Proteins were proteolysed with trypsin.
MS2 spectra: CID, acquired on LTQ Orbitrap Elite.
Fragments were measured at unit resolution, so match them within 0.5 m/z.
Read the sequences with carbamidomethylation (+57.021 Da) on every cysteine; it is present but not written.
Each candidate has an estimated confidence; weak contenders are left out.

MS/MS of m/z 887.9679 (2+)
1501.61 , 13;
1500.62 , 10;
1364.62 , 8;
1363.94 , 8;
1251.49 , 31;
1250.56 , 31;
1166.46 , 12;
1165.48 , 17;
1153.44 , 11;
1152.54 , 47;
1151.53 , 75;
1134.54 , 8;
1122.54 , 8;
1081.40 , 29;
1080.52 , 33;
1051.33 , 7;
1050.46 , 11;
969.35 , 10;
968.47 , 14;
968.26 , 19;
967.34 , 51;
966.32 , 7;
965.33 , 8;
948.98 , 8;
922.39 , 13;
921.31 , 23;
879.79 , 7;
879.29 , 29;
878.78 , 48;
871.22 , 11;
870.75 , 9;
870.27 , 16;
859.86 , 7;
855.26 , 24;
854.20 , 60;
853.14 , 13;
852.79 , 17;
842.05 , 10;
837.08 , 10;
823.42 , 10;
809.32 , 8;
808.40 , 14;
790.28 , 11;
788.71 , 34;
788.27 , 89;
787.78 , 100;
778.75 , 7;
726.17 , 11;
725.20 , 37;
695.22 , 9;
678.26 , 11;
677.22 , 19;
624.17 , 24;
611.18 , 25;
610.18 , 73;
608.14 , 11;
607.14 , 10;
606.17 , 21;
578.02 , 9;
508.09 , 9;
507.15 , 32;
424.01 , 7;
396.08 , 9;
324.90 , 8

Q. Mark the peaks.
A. 610.18 [y5] | 725.20 [y6 +D] | 854.20 [y7 +E] | 967.34 [y8 +L] | 1080.52 [y9 +L] | 1151.53 [y10 +A] | 1250.56 [y11 +V] | 787.78 [y14 2+ +PNL] | 823.42 [y15 2+ +A] | 624.17 [b6] | 695.22 [b7 +A] | 808.40 [b8 +L] | 921.31 [b9 +L] | 1050.46 [b10 +E] | 1165.48 [b11 +D] | 1500.62 [b14 +PTH] | 1134.54 [y10-NH3] | 778.75 [y14-H2O 2+] | 507.15 [b5-H2O] | 606.17 [b6-H2O] | 677.22 [b7-H2O] | 790.28 [b8-H2O] | 878.78 [parent-H2O 2+] | 611.18 [y5 isotope] | 726.17 [y6 isotope] | 809.32 [b8 isotope] | 855.26 [y7 isotope] | 922.39 [b9 isotope] | 968.26 [y8 isotope] | 1051.33 [b10 isotope] | 1152.54 [y10 isotope] | 1166.46 [b11 isotope]

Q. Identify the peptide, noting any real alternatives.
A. EAPNLVALLEDPTHQK (prob. 99%)